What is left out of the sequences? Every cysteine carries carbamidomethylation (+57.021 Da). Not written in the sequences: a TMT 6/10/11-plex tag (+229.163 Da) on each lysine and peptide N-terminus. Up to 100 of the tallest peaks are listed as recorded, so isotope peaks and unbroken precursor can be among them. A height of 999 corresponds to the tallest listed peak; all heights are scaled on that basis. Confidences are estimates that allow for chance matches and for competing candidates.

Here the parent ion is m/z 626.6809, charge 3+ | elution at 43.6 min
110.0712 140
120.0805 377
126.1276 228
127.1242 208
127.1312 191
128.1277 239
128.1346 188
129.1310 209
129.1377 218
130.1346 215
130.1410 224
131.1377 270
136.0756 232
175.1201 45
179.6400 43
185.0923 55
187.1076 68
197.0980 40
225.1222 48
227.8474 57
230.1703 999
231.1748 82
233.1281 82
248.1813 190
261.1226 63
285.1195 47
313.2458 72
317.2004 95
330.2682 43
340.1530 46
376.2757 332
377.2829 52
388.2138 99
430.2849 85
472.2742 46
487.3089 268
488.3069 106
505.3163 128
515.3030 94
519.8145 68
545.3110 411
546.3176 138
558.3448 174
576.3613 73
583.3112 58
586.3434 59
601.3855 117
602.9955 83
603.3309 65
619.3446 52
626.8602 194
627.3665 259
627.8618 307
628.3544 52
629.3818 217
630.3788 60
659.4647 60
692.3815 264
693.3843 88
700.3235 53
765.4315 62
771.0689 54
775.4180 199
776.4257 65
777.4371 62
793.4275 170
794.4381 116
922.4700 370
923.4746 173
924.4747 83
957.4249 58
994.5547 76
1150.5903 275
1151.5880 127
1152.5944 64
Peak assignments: no assignments
ID: no peptide assigned

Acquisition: The sample was taken from Homo sapiens. The sample: material: vitreous humor. The peptides result from digestion with trypsin. Instrument = Orbitrap Exploris 480; fragmentation = HCD.